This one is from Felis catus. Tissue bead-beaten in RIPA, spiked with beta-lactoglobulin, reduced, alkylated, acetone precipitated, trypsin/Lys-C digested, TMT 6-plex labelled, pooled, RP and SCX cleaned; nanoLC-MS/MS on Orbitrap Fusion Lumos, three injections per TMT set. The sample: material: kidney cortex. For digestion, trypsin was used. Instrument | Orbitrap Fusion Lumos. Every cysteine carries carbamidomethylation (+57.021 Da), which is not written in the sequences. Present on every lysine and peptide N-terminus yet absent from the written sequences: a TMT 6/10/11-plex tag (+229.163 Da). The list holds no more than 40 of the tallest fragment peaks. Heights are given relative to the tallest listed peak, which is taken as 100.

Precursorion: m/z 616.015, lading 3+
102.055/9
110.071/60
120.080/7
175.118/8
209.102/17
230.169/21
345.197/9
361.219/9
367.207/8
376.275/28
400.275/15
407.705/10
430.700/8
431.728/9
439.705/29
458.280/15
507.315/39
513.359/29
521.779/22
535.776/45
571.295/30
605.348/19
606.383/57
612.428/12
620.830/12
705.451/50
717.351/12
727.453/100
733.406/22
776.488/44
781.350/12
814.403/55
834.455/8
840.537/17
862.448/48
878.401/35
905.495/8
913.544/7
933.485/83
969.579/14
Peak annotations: 102.055 is Imm-E, 110.071 is Imm-H, 120.080 is Imm-F, 209.102 is internal AH, 230.169 is cleaved tag, 345.197 is b1, 376.275 is y1, 458.280 is b2, 507.315 is y2, 535.776 is b7++, 571.295 is b8++, 605.348 is b3, 606.383 is y3, 620.830 is b9++, 705.451 is y4, 733.406 is b4, 776.488 is y5, 834.455 is a5, 862.448 is b5, 905.495 is a6, 913.544 is y6, 933.485 is b6
Candidate: DLFQEAHAVVMK 99%
Theoretical neutral mass: 1845.0224 Da | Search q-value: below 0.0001 | Order not shown by the fragments: none